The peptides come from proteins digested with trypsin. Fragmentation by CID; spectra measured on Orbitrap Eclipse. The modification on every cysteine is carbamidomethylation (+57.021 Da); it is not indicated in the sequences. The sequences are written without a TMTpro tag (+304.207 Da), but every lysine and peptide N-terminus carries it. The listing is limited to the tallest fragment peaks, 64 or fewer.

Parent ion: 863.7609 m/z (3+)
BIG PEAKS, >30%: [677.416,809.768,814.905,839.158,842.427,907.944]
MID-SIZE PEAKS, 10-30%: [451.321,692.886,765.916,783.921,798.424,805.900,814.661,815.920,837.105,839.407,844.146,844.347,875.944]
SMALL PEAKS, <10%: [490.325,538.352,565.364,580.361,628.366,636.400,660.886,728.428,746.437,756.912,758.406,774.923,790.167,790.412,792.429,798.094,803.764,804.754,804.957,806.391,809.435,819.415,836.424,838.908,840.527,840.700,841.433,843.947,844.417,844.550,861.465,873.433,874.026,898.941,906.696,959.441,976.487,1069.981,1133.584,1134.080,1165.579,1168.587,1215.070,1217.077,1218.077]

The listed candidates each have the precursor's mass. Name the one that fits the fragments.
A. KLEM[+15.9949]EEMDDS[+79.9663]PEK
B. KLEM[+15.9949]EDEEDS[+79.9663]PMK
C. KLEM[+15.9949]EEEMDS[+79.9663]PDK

Choose A, KLEM[+15.9949]EEMDDS[+79.9663]PEK.

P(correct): 98%
Peak labels: y1 = 451.321, y2 = 580.361, y3 = 677.416, y4 = 844.417, y5 = 959.441, b3++ = 490.325, b5++ = 628.366, b6++ = 692.886, b7++ = 758.406, b8++ = 815.920, b9++ = 873.433, b12++ = 1069.981, y4-H3PO4 = 746.437, y5-H3PO4 = 861.465, y6-H3PO4 = 976.487, b10-H3PO4++ = 907.944, p-CH4SO+++ = 842.427